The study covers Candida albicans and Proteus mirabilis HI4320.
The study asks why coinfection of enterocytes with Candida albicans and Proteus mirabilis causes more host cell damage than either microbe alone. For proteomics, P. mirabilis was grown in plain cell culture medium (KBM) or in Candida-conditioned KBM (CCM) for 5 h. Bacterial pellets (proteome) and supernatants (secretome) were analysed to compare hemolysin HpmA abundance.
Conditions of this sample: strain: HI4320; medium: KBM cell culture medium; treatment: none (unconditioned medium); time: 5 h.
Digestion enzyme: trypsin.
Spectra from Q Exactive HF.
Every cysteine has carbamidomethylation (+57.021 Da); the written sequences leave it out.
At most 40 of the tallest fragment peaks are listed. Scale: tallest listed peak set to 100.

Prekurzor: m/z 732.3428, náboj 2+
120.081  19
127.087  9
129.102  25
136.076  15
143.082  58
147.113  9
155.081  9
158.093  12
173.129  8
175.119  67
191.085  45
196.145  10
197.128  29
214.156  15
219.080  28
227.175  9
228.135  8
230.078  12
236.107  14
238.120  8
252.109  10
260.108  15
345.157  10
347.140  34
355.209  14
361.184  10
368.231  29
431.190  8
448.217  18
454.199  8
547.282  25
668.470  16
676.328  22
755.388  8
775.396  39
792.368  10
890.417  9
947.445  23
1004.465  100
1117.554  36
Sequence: SMQLGGDVEVSGER
Assignment confidence: confident, 99%
PTMs: none
Formula: C58H98N18O24S
Calculated monoisotopic mass: 1462.6722 Da
Precursor mass error: -0.8 ppm
Matched intensity: 60%
Bonds covered: 11 of 13
From protein: GMP synthase [glutamine-hydrolyzing] (guaA, B4EY59)
Residues: 93-106
Organism: Proteus mirabilis
Cleavage: one end was not made by the enzyme
Ions assigned: 175.12 = y1; 361.18 = y3; 448.22 = y4; 547.28 = y5; 676.33 = y6; 775.40 = y7; 890.42 = y8; 947.45 = y9; 1004.47 = y10; 1117.55 = y11; 219.08 = b2; 347.14 = b3; 158.09 = y1-NH3; 431.19 = y4-NH3; 191.09 = a2; 228.14 = int. LGG; 230.08 = int. GGD; 260.11 = int. MQ